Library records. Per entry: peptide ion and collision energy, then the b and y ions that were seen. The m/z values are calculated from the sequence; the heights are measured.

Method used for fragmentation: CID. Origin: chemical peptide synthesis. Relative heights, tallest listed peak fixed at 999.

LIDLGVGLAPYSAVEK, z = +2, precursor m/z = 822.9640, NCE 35
> 276.1554 9 "y(2)"
> 342.2024 72 "b(3)"
> 375.2238 12 "y(3)"
> 446.2609 13 "y(4)"
> 455.2864 32 "b(4)"
> 512.3079 60 "b(5)"
> 533.2930 26 "y(5)"
> 567.3137 8 "y(11)^2+"
> 595.8244 9 "y(12)^2+"
> 611.3763 298 "b(6)"
> 652.3665 44 "y(13)^2+"
> 668.3978 173 "b(7)"
> 696.3563 15 "y(6)"
> 709.8799 36 "y(14)^2+"
> 766.4219 5 "y(15)^2+"
> 781.4818 494 "b(8)"
> 793.4091 850 "y(7)"
> 852.5189 392 "b(9)"
> 864.4462 929 "y(8)"
> 949.5717 6 "b(10)"
> 977.5302 227 "y(9)"
> 1034.5516 999 "y(10)"
> 1112.6350 23 "b(11)"
> 1133.6201 153 "y(11)"
> 1190.6416 243 "y(12)"
> 1199.6670 13 "b(12)"
> 1270.7042 19 "b(13)"
> 1303.7256 43 "y(13)"
> 1369.7726 34 "b(14)"
> 1418.7526 31 "y(14)"
> 1498.8152 26 "b(15)"
> 1531.8367 1 "y(15)"

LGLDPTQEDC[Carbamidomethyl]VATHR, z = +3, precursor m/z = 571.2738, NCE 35
> 171.1128 15 "b(2)"
> 175.1190 2 "y(1)"
> 207.1164 1 "y(3)^2+"
> 242.6350 3 "y(4)^2+"
> 284.1969 35 "b(3)"
> 292.1692 3 "y(5)^2+"
> 312.1779 7 "y(2)"
> 372.1845 28 "y(6)^2+"
> 399.2238 190 "b(4)"
> 413.2256 18 "y(3)"
> 429.6980 5 "y(7)^2+"
> 484.2627 37 "y(4)"
> 494.2193 16 "y(8)^2+"
> 496.2766 9 "b(5)"
> 558.2485 14 "y(9)^2+"
> 583.3311 11 "y(5)"
> 597.3243 4 "b(6)"
> 608.7724 22 "y(10)^2+"
> 657.2988 999 "y(11)^2+"
> 714.8123 606 "y(12)^2+"
> 725.3828 7 "b(7)"
> 743.3617 268 "y(6)"
> 771.3543 423 "y(13)^2+"
> 799.8650 551 "y(14)^2+"
> 854.4254 4 "b(8)"
> 858.3887 6 "y(7)"
> 969.4524 7 "b(9)"
> 987.4313 4 "y(8)"
> 1115.4899 1 "y(9)"
> 1129.4830 6 "b(10)"
> 1216.5375 1 "y(10)"
> 1228.5514 2 "b(11)"
> 1299.5885 1 "b(12)"

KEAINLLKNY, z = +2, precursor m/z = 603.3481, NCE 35
> 182.0812 28 "y(1)"
> 258.1448 96 "b(2)"
> 296.1241 387 "y(2)"
> 329.1819 37 "b(3)"
> 424.2191 419 "y(3)"
> 439.2607 14 "y(7)^2+"
> 442.2660 150 "b(4)"
> 455.7896 56 "b(8)^2+"
> 474.7793 5 "y(8)^2+"
> 512.8111 693 "b(9)^2+"
> 537.3031 238 "y(4)"
> 539.3006 132 "y(9)^2+"
> 556.3090 51 "b(5)"
> 650.3872 85 "y(5)"
> 669.3930 265 "b(6)"
> 764.4301 295 "y(6)"
> 782.4771 918 "b(7)"
> 877.5142 82 "y(7)"
> 910.5720 999 "b(8)"
> 948.5513 218 "y(8)"
> 1024.6150 13 "b(9)"
> 1077.5939 282 "y(9)"

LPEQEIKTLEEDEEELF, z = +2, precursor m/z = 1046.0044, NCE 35
> 340.1867 13 "b(3)"
> 408.2129 9 "y(3)"
> 468.2453 22 "b(4)"
> 470.2609 5 "b(8)^2+"
> 537.2555 18 "y(4)"
> 591.3243 7 "b(10)^2+"
> 597.2878 213 "b(5)"
> 655.8455 22 "b(11)^2+"
> 666.2981 28 "y(5)"
> 691.3221 2 "y(11)^2+"
> 710.3719 245 "b(6)"
> 713.3590 62 "b(12)^2+"
> 777.8803 81 "b(13)^2+"
> 781.3250 19 "y(6)"
> 812.3854 15 "y(13)^2+"
> 838.4669 162 "b(7)"
> 842.4016 177 "b(14)^2+"
> 876.4147 41 "y(14)^2+"
> 906.9229 999 "b(15)^2+"
> 910.3676 110 "y(7)"
> 939.5146 104 "b(8)"
> 940.9360 152 "y(15)^2+"
> 963.4650 768 "b(16)^2+"
> 989.4624 103 "y(16)^2+"
> 1039.4103 6 "y(8)"
> 1052.5986 95 "b(9)"
> 1152.4943 22 "y(9)"
> 1181.6412 278 "b(10)"
> 1253.5420 28 "y(10)"
> 1310.6838 249 "b(11)"
> 1381.6370 138 "y(11)"
> 1425.7108 168 "b(12)"
> 1494.7209 68 "y(12)"
> 1554.7534 95 "b(13)"
> 1623.7635 24 "y(13)"
> 1683.7959 91 "b(14)"
> 1751.8221 8 "y(14)"
> 1812.8385 48 "b(15)"
> 1880.8647 9 "y(15)"
> 1925.9226 3 "b(16)"

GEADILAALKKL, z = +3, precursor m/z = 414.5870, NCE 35
> 132.1019 1 "y(1)"
> 187.0713 163 "b(2)"
> 194.6496 1 "y(3)^2+"
> 251.1916 1 "y(4)^2+"
> 258.1085 21 "b(3)"
> 260.1969 8 "y(2)"
> 286.7101 2 "y(5)^2+"
> 322.2287 8 "y(6)^2+"
> 373.1354 5 "b(4)"
> 378.7707 29 "y(7)^2+"
> 388.2918 2 "y(3)"
> 435.3128 36 "y(8)^2+"
> 486.2195 4 "b(5)"
> 492.8262 148 "y(9)^2+"
> 501.3759 1 "y(4)"
> 528.3448 999 "y(10)^2+"
> 555.8295 3 "b(11)^2+"
> 572.4130 2 "y(5)"
> 592.8661 4 "y(11)^2+"
> 599.3035 1 "b(6)"
> 643.4501 2 "y(6)"
> 670.3406 1 "b(7)"
> 741.3777 1 "b(8)"
> 756.5342 1 "y(7)"
> 854.4618 1 "b(9)"
> 869.6182 1 "y(8)"
> 982.5568 1 "b(10)"

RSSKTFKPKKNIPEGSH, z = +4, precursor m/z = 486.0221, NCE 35
> 153.7607 1 "b(4)^3+"
> 156.0768 36 "y(1)"
> 166.0899 1 "b(3)^2+"
> 230.1373 4 "b(4)^2+"
> 236.4660 1 "b(6)^3+"
> 243.1088 10 "y(2)"
> 244.1404 4 "b(2)"
> 263.6164 138 "y(5)^2+"
> 280.6612 8 "b(5)^2+"
> 294.4874 2 "y(8)^3+"
> 300.1302 43 "y(3)"
> 320.1585 9 "y(6)^2+"
> 331.1725 11 "b(3)"
> 354.1954 16 "b(6)^2+"
> 354.2136 16 "b(9)^3+"
> 369.5366 9 "y(10)^3+"
> 377.1799 2 "y(7)^2+"
> 396.9119 80 "b(10)^3+"
> 412.2349 11 "y(11)^3+"
> 418.2429 146 "b(7)^2+"
> 429.1729 103 "y(4)"
> 434.9262 60 "b(11)^3+"
> 441.2274 22 "y(8)^2+"
> 459.2674 124 "b(4)"
> 461.2578 176 "y(12)^3+"
> 466.7693 295 "b(8)^2+"
> 472.6209 999 "b(12)^3+"
> 494.9403 12 "y(13)^3+"
> 504.9718 32 "b(13)^3+"
> 505.2749 32 "y(9)^2+"
> 526.2256 461 "y(5)"
> 530.8167 55 "b(9)^2+"
> 537.6386 5 "y(14)^3+"
> 547.9860 49 "b(14)^3+"
> 553.8013 150 "y(10)^2+"
> 560.3151 11 "b(5)"
> 566.9932 18 "b(15)^3+"
> 594.8642 62 "b(10)^2+"
> 596.0038 295 "b(16)^3+"
> 617.8488 28 "y(11)^2+"
> 639.3097 22 "y(6)"
> 651.8857 19 "b(11)^2+"
> 691.3830 44 "y(12)^2+"
> 707.3835 40 "b(6)"
> 708.4277 212 "b(12)^2+"
> 741.9068 15 "y(13)^2+"
> 753.3526 22 "y(7)"
> 805.9543 1 "y(14)^2+"
> 821.4754 1 "b(14)^2+"
> 835.4785 29 "b(7)"
> 849.9861 2 "b(15)^2+"
> 881.4476 10 "y(8)"
> 932.5312 1 "b(8)"
> 1009.5425 1 "y(9)"
> 1060.6262 1 "b(9)"
> 1106.5953 3 "y(10)"

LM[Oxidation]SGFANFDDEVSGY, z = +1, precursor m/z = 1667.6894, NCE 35
> 552.2487 16 "b(5)"
> 554.2457 12 "y(5)"
> 623.2858 45 "b(6)"
> 669.2726 14 "y(6)"
> 737.3287 141 "b(7)"
> 784.2996 24 "y(7)"
> 884.3971 148 "b(8)"
> 931.3680 91 "y(8)"
> 999.4241 335 "b(9)"
> 1045.4109 288 "y(9)"
> 1114.4509 379 "b(10)"
> 1116.4480 182 "y(10)"
> 1243.4935 469 "b(11)"
> 1263.5165 91 "y(11)"
> 1320.5378 185 "y(12)"
> 1342.5620 999 "b(12)"
> 1407.5699 520 "y(13)"
> 1429.5940 401 "b(13)"
> 1486.6155 305 "b(14)"
> 1554.6053 43 "y(14)"

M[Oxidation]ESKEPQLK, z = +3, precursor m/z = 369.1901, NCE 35
> 147.1128 126 "y(1)"
> 194.6314 5 "y(3)^2+"
> 243.1577 539 "y(4)^2+"
> 246.6098 46 "b(4)^2+"
> 260.1969 287 "y(2)"
> 277.0853 196 "b(2)"
> 307.6790 36 "y(5)^2+"
> 311.1311 251 "b(5)^2+"
> 359.6574 487 "b(6)^2+"
> 364.1173 26 "b(3)"
> 371.7265 21 "y(6)^2+"
> 388.2554 102 "y(3)"
> 415.2425 999 "y(7)^2+"
> 423.6867 153 "b(7)^2+"
> 479.7638 412 "y(8)^2+"
> 480.2288 412 "b(8)^2+"
> 485.3082 824 "y(4)"
> 492.2122 62 "b(4)"
> 614.3508 115 "y(5)"
> 621.2549 73 "b(5)"
> 718.3076 3 "b(6)"
> 742.4457 1 "y(6)"
> 846.3662 8 "b(7)"

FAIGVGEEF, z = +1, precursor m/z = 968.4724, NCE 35
> 295.1288 2 "y(2)"
> 332.1969 10 "b(3)"
> 389.2183 29 "b(4)"
> 424.1714 6 "y(3)"
> 481.1929 32 "y(4)"
> 488.2867 147 "b(5)"
> 545.3082 51 "b(6)"
> 580.2613 92 "y(5)"
> 637.2828 340 "y(6)"
> 674.3508 160 "b(7)"
> 750.3668 458 "y(7)"
> 803.3934 999 "b(8)"
> 821.4039 62 "y(8)"